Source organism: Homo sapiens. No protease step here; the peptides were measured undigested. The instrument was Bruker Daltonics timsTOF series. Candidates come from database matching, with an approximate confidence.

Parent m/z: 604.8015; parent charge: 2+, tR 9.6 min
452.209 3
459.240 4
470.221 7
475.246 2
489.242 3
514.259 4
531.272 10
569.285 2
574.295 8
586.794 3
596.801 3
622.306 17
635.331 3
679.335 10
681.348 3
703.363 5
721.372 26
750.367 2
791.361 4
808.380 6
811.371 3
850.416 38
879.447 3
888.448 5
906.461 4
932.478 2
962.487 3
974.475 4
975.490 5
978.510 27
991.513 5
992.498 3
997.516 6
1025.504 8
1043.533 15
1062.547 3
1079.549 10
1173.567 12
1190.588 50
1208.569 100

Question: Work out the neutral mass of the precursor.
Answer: M = (m/z − 1.00728) × 2 = 1207.588 Da.

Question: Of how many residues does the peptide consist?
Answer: 9 amino acid residues.

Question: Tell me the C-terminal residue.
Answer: Phenylalanine (F)

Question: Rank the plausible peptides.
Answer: ETKEVYRHF
P(correct): 99%

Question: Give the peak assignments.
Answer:
459.240 → y3
470.221 → b4-H2O
531.272 → y8-H2O++
569.285 → b5-H2O
622.306 → y4
721.372 → y5
750.367 → b6
850.416 → y6
888.448 → b7-H2O
906.461 → b7
978.510 → y7
1025.504 → b8-H2O
1043.533 → b8
1062.547 → y8-NH3
1079.549 → y8

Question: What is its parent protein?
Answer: WD repeat-containing protein 43 (WDR43, Q15061), residues 196 to 204.

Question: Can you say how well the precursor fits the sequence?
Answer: Against the calculated m/z of 604.8066, the error is -8.4 ppm.

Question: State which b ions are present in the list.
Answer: b6, b7 and b8.